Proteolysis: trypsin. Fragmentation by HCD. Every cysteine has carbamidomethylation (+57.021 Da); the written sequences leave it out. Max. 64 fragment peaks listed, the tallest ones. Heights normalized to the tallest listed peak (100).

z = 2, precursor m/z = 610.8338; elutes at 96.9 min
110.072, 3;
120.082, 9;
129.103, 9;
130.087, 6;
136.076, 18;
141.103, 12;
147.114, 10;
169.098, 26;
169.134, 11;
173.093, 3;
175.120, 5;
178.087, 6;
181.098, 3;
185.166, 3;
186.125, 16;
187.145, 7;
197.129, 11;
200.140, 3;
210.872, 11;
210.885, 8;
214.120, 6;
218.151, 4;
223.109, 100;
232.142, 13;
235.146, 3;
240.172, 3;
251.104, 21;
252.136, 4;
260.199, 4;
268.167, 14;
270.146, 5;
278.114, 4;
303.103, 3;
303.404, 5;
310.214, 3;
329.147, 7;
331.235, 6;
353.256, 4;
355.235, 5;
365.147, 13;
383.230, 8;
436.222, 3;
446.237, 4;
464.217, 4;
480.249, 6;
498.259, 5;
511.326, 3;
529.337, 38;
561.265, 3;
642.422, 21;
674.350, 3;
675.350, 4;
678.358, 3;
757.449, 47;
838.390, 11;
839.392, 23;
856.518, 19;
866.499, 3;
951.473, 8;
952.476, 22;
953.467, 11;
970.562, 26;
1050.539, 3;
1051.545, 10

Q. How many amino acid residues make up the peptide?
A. 11 residues in total.

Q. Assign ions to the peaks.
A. 147.114 y1 +K | 218.151 y2 +A | 331.235 y3 +L | 757.449 y7 | 856.518 y8 +V | 365.147 b3 +NSY | 464.217 b4 +V | 561.265 b5 +P | 674.350 b6 +I | 129.103 y1-H2O | 130.087 y1-NH3 | 200.140 y2-H2O | 436.222 a4 | 136.076 imm(Y)

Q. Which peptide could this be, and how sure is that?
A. NSYVPIESLAK
Match confidence: 99%